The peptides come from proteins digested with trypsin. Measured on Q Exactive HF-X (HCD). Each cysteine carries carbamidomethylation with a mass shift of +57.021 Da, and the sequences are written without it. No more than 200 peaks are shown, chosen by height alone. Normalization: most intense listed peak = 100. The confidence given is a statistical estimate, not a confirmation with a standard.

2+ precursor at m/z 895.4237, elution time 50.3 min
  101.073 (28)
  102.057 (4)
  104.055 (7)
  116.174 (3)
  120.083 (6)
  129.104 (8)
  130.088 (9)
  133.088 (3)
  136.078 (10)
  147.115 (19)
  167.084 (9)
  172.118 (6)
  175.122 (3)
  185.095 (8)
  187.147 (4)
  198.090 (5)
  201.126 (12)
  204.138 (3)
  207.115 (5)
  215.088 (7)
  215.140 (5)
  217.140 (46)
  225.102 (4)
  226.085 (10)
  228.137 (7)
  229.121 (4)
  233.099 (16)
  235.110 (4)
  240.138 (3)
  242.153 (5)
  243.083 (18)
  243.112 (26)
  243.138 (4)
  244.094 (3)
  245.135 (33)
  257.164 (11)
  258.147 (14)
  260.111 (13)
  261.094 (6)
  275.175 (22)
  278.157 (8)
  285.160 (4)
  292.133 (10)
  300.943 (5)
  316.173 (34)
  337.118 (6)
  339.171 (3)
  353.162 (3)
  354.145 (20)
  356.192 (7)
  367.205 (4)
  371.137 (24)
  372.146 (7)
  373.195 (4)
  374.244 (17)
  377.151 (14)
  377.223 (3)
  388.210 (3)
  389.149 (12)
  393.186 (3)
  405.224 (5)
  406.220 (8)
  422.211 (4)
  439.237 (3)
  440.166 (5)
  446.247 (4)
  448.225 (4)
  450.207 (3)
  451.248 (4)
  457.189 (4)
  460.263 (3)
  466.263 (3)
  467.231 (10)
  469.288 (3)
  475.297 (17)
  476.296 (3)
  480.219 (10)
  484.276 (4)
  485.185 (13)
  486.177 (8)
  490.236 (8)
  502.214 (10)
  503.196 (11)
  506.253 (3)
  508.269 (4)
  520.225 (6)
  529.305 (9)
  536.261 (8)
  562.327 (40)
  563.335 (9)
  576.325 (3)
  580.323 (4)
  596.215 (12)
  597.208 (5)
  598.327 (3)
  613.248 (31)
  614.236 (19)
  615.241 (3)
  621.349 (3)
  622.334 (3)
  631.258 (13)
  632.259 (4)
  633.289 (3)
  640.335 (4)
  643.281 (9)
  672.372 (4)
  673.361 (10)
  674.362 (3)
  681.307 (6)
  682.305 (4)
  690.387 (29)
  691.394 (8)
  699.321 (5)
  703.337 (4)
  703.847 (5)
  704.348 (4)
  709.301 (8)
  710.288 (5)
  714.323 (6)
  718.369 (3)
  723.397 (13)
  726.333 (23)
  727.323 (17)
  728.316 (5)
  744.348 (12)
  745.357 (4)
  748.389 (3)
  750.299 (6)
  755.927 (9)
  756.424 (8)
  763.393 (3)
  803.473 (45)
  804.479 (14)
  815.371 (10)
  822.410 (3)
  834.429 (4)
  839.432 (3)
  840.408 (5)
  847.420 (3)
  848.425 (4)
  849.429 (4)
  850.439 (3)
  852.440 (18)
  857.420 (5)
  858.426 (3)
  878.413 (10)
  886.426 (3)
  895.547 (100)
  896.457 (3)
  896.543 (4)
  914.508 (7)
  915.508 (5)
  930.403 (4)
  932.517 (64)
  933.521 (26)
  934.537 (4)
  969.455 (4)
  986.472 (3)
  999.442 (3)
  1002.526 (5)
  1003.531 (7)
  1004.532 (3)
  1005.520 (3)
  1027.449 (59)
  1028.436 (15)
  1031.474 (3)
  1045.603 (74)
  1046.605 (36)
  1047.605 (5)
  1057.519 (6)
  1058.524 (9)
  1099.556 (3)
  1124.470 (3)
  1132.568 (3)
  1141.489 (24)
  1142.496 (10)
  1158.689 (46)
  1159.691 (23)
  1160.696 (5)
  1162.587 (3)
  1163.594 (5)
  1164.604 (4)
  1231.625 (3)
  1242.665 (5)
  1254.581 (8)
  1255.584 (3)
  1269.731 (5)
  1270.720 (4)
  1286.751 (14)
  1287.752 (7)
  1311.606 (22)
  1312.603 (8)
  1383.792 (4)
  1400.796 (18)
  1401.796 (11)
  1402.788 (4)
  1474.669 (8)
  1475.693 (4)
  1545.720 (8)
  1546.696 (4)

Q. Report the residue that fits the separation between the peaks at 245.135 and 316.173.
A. Between the peaks lies a gap of 71.038, matching alanine (A), for which the residue mass is 71.037.

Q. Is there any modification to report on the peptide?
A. No modifications to list.

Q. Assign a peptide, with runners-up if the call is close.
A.
* MIAYGLNPDTAYSDMK: 0.99

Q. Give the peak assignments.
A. 147.115: y1, 278.157: y2, 393.186: y3, 480.219: y4, 643.281: y5, 714.323: y6, 815.371: y7, 930.403: y8, 1027.449: y9, 1141.489: y10, 1254.581: y11, 1311.606: y12, 1474.669: y13, 1545.720: y14, 245.135: b2, 316.173: b3, 536.261: b5, 763.393: b7, 129.104: y1-18, 130.088: y1-17, 457.189: y8-17^2+, 1124.470: y10-17, 217.140: a2, 508.269: a5, 285.160: GLN internal, 292.133: AYG internal, 448.225: YGLN internal, 104.055: immonium M, 136.078: immonium Y, 1142.496: y10 isotope, 1255.584: y11 isotope, 1312.603: y12 isotope
Another precursor seems to contribute: EMQNQLLELQSTVQK (2+), giving 261.094: b2, 275.175: y2, 374.244: y3, 475.297: y4, 503.196: b4, 562.327: y5, 631.258: b5, 690.387: y6, 744.348: b6, 803.473: y7, 932.517: y8, 986.472: b8, 1045.603: y9, 1099.556: b9, 1158.689: y10, 1286.751: y11, 1400.796: y12